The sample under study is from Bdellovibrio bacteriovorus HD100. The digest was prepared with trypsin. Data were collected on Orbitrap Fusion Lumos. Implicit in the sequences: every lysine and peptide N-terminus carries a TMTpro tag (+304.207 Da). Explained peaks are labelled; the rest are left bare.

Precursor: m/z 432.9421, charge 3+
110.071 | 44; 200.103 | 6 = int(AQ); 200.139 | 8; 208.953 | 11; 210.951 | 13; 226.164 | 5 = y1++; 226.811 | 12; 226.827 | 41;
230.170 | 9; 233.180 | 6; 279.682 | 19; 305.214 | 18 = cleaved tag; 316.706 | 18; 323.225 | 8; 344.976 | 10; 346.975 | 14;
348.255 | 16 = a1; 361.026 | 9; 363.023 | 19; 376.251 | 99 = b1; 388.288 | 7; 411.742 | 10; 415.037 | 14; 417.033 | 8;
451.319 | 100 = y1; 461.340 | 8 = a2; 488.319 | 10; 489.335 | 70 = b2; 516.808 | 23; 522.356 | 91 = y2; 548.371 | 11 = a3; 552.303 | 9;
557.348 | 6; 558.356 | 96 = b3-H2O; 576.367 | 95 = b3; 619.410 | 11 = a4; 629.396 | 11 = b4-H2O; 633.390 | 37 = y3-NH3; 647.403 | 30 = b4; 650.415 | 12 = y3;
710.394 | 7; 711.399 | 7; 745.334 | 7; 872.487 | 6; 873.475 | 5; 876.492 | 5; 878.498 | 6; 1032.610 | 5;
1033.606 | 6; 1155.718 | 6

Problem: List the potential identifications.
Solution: AISAQAK
Reliability: 0.95